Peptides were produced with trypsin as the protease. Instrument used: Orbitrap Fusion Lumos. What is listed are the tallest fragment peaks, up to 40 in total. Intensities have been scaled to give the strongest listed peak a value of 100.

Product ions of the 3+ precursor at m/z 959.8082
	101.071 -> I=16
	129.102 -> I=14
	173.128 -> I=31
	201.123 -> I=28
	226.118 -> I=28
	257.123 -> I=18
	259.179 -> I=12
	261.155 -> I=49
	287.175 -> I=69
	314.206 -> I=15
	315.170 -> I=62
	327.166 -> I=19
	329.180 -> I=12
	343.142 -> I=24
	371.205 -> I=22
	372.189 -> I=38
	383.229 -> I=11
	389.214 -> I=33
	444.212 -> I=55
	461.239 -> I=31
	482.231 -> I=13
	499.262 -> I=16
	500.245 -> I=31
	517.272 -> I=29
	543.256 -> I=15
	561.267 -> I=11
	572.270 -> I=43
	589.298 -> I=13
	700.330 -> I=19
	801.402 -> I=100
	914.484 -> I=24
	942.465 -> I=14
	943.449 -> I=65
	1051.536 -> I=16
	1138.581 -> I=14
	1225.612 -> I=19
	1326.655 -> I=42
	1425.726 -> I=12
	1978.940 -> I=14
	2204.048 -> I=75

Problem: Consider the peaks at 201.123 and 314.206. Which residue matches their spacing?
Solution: That is a gap of 113.083, so it matches leucine or isoleucine (L/I) (residue mass 113.084).

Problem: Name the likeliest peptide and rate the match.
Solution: SLIC[+57.0215]SIPQTYASMVTSSHLPQLQC[+57.0215]R
Confidence in the match: 0.99

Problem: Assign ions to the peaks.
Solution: 101.071: imm(Q), 173.128: a2, 201.123: b2, 314.206: b3, 327.166: int. PQT, 543.256: b5-18, 561.267: b5, 801.402: y6, 914.484: y7, 1051.536: y8, 1138.581: y9, 1225.612: y10, 1326.655: y11, 1425.726: y12, 1978.940: y17, 2204.048: y19

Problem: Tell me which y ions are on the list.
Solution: y6, y7, y8, y9, y10, y11, y12, y17 and y19.

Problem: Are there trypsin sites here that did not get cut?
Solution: None were missed.